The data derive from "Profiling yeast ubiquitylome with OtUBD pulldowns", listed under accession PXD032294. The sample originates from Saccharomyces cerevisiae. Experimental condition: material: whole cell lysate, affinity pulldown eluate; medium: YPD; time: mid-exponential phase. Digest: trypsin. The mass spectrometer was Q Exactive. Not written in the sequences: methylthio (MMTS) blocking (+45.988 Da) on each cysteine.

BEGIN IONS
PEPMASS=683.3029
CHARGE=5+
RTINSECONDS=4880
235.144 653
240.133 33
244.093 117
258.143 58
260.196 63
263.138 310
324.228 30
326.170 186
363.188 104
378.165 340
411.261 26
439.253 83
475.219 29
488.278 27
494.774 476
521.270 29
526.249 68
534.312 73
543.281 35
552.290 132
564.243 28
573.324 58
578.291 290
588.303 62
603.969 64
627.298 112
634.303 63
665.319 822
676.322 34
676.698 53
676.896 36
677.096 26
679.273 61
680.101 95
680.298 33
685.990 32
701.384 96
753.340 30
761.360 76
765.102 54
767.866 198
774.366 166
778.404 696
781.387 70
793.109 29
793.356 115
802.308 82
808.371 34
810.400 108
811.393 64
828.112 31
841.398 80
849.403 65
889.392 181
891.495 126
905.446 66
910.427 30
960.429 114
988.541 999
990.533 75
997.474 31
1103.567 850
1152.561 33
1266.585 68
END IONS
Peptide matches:
1. NEDQRPHDYSDMDKFPRPSHADFTYSEK (90%)
Mass error: -2.0 ppm
Cleavages seen: 12 of 27
From protein: Chorismate synthase ARO2 (ARO2, P28777)
Taxon: Saccharomyces cerevisiae
Observed mass: 3411.478 Da
Fragment annotation:
mz,ion
244.093,b2
258.143,y2-H2O
363.188,y3
526.249,y4
603.969,y15³⁺
627.298,y5
679.273,b11²⁺
685.990,y17³⁺
753.340,y19³⁺
767.866,y13²⁺
774.366,y6
802.308,b13²⁺
841.398,y14²⁺
889.392,y7
905.446,y15²⁺
960.429,y8